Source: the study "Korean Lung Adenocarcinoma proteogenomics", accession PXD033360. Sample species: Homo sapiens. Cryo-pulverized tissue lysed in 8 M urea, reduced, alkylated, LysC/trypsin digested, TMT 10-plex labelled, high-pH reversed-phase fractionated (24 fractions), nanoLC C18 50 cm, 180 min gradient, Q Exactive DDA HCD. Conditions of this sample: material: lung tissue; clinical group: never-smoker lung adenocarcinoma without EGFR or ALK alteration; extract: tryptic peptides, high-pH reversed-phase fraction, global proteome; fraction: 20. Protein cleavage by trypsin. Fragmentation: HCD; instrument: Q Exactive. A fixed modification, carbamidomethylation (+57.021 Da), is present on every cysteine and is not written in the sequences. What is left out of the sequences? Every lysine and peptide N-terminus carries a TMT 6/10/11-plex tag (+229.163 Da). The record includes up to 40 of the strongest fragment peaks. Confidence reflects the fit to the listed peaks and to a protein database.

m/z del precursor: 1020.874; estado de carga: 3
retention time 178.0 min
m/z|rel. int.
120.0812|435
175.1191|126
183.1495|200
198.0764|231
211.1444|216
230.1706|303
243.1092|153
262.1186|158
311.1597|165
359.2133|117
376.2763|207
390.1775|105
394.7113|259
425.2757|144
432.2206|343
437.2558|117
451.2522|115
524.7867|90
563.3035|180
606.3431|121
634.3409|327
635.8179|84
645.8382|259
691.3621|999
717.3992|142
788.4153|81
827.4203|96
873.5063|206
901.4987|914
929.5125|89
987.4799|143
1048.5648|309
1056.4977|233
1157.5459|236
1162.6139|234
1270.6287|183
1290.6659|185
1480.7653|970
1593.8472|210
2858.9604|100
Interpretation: EFGAGPLFNQILPLLM[+15.9949]SPTLEDQER (prob. 90%)
Modified residues: oxidation on M16 | Formula: C135[13C]4H219N32[15N]O42S | Calculated mass: 3059.5841 Da | Share of listed intensity explained: 79% | Backbone bonds with an ion: 12 of 24 | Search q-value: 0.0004 | Taxon: Homo sapiens
What each peak is: 691.3621 b5; 1480.7653 y13-CH4SO; 901.4987 b7; 120.0812 imm F; 432.2206 y3; 634.3409 b4; 1048.5648 b8; 230.1706 whole tag; 1157.5459 y10-CH4SO; 1162.6139 b9; 1056.4977 y9-H2O; 211.1444 internal PL; 1593.8472 y14-CH4SO; 873.5063 a7; 183.1495 internal PL-CO; 1290.6659 b10; 1270.6287 y11-CH4SO; 563.3035 b3; 262.1186 internal FN; 243.1092 internal NQ; 987.4799 y8; 175.1191 y1; 606.3431 a4; 359.2133 b1; 390.1775 internal FNQ; 788.4153 b6